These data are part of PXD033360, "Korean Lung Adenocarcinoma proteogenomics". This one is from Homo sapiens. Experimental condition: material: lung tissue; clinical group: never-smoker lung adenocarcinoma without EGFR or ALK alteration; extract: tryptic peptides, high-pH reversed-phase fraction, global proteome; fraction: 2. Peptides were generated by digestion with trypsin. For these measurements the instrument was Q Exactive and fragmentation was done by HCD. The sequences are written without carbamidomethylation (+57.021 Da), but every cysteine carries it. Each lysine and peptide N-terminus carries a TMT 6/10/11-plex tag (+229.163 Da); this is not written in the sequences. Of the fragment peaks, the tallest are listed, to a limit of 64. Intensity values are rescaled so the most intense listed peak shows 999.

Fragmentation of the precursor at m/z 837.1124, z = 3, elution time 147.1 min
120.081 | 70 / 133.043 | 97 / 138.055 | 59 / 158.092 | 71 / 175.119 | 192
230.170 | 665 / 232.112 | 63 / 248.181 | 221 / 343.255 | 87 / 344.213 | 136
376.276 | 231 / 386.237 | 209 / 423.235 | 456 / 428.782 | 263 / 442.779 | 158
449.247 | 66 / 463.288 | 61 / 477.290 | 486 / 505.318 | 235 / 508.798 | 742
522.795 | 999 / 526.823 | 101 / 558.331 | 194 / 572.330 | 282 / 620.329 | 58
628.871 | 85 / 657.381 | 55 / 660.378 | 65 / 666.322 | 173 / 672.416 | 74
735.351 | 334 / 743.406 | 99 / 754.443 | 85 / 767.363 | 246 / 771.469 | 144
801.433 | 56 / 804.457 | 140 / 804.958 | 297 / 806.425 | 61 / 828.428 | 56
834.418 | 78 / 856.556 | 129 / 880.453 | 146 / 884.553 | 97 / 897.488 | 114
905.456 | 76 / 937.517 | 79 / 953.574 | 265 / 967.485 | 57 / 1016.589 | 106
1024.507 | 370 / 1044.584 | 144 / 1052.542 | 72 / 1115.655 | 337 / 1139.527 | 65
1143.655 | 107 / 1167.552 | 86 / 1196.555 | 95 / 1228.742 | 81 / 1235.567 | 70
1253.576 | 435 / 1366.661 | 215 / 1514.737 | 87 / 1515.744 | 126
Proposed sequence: RGITNLCVIGGDGSLTGADTFR
Confidence in the match: 0.90
Mods: only the fixed ones
Calculated mass: 2508.2958 Da
Error: +7.8 ppm
Share of listed intensity explained: 56%
Backbone bonds with an ion: 14 of 21
Protein: ATP-dependent 6-phosphofructokinase, muscle type (PFKM, P08237)
Residues: 108-129
Organism: Homo sapiens
Neutral mass: 2508.315 Da
Order not shown by the fragments: R1-N5, G17-D19, T20-F21
Interpreted peaks: {"imm F": 120.08, "imm C(cam)": 133.04, "y1-NH3": 158.09, "y1": 175.12, "tag ion": 230.17, "b5++": 386.24, "y3": 423.24, "b6++": 442.78, "b7++": 522.80, "b8++": 572.33, "b9++": 628.87, "b10++": 657.38, "y6": 666.32, "b12++": 743.41, "b5-NH3": 754.44, "y7": 767.36, "b5": 771.47, "b14-H2O++": 806.43, "a6": 856.56, "y8": 880.45, "b6": 884.55, "y9": 967.49, "a7": 1016.59, "y10": 1024.51, "b7": 1044.58, "a8": 1115.66, "y11": 1139.53, "b8": 1143.66, "y12": 1196.56, "y13-H2O": 1235.57, "y13": 1253.58, "y14": 1366.66}